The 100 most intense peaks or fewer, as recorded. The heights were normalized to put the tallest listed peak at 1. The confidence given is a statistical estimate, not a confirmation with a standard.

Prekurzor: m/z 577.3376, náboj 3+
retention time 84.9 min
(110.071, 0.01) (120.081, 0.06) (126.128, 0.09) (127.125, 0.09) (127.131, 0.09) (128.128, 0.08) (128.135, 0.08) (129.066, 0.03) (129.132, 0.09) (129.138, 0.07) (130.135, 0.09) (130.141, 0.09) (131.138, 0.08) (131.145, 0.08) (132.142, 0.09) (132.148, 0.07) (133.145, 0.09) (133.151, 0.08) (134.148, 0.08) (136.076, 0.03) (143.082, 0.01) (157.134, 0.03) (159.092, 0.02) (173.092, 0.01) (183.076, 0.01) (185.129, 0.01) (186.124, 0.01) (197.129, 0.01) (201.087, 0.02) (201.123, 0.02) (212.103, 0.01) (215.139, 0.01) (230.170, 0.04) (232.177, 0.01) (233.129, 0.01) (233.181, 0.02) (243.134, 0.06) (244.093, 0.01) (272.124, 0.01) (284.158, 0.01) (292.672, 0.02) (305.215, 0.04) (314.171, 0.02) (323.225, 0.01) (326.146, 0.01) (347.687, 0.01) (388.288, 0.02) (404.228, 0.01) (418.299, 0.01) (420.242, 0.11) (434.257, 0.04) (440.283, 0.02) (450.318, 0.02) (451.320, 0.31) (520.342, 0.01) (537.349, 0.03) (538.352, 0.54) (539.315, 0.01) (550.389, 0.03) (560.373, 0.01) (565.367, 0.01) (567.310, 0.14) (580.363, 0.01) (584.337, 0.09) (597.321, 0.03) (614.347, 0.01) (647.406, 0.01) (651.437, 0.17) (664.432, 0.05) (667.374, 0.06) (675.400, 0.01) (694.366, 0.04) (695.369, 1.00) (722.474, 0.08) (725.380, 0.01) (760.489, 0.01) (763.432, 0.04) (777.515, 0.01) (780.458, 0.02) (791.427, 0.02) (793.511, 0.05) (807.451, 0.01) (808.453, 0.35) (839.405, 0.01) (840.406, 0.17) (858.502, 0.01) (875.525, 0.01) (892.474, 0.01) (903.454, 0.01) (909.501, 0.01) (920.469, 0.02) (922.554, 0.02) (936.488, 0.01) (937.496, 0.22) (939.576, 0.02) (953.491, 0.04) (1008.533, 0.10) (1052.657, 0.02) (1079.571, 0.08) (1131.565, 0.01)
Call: (tmtpro)-DFQIEAAISK(tmtpro) [0.99]
Modified residues: a TMTpro tag on the N-terminus and a TMTpro tag on K10 | Molecular formula: C66[13C]14H130N14[15N]4O23 | Bond coverage: 9 of 9 | Protein: Very long-chain specific acyl-CoA dehydrogenase, mitochondrial (Acadvl, P45953) | Organism: Rattus norvegicus | Neutral mass: 1728.991 Da | Order not shown by the fragments: none
Assigned peaks:
  120.081 imm F
  126.128 reporter ion
  127.125 reporter ion
  127.131 reporter ion
  128.128 reporter ion
  128.135 reporter ion
  129.132 reporter ion
  129.138 reporter ion
  130.135 reporter ion
  130.141 reporter ion
  131.138 reporter ion
  131.145 reporter ion
  132.142 reporter ion
  132.148 reporter ion
  133.145 reporter ion
  133.151 reporter ion
  134.148 reporter ion
  143.082 int AA
  157.134 int AI-CO
  173.092 int EA-CO
  183.076 int EA-H2O
  185.129 int AI
  201.087 int EA
  201.123 int IS
  215.139 int IE-CO
  243.134 int IE
  272.124 int EAA
  305.215 whole tag
  314.171 int IEA
  420.242 b(1)
  451.320 y(1)
  520.342 y(2)-H2O
  538.352 y(2)
  539.315 a(2)
  567.310 b(2)
  651.437 y(3)
  667.374 a(3)
  695.369 b(3)
  722.474 y(4)
  780.458 a(4)
  791.427 b(4)-NH3
  793.511 y(5)
  808.453 b(4)
  909.501 a(5)
  920.469 b(5)-NH3
  922.554 y(6)
  937.496 b(5)
  1008.533 b(6)
  1079.571 b(7)

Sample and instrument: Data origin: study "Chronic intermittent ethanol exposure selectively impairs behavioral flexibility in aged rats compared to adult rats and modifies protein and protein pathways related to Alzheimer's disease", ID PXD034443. Sample organism: Rattus norvegicus. Experimental condition: material: hippocampus; time: young adult (8 weeks old at start); tmt mix: ethanol gavage and water gavage rats; fraction: 3. Protease: trypsin. Acquisition instrument: Q Exactive HF.